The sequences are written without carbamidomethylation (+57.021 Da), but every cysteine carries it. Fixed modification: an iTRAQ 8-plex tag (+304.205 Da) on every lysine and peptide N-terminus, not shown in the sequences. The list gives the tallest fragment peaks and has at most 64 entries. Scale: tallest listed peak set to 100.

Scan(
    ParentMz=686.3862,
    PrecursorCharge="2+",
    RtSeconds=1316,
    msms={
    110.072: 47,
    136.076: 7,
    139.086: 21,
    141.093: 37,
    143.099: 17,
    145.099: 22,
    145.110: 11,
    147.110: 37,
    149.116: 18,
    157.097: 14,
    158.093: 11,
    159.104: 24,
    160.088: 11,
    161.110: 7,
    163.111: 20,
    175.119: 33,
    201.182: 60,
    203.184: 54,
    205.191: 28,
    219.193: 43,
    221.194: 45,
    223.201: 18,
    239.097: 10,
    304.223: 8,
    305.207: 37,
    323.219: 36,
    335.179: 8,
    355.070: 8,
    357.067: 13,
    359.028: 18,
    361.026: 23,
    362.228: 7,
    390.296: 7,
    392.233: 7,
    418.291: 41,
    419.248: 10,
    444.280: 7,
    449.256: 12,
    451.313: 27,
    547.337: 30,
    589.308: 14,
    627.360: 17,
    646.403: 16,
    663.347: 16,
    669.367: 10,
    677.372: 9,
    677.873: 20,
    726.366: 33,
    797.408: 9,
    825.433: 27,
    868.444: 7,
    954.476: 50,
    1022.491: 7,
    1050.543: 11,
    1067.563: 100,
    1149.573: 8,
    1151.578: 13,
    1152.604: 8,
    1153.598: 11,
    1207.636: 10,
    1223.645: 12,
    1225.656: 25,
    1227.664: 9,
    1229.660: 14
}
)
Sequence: LEVHNVNSR
ID confidence: 0.99
Also possible: none found
Modified residues: only the fixed ones
Calculated mass: 1370.7573 Da
Share of listed intensity explained: 26%
Cleavages seen: 6 of 8
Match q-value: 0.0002
Protein: Uncharacterized protein (C7M84_002310, A0A3R7SWR6)
Protein's organism: Penaeus vannamei
Observed mass: 1370.758 Da
Order not fixed by the main ion series: V6-S8
Peak labels: 110.072 immonium H; 158.093 y1-NH3; 175.119 y1; 390.296 a1; 392.233 b4^2; 418.291 b1; 449.256 b5^2; 547.337 b2; 589.308 y5; 646.403 b3; 677.372 parent-H2O^2; 677.873 parent-NH3^2; 726.366 y6; 825.433 y7; 954.476 y8

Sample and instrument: Biological source: Penaeus vannamei. Sample details: material: hepatopancreas; treatment: white spot syndrome virus infection; time: 12 h post infection. enzyme=trypsin. Acquisition was done on Q Exactive HF.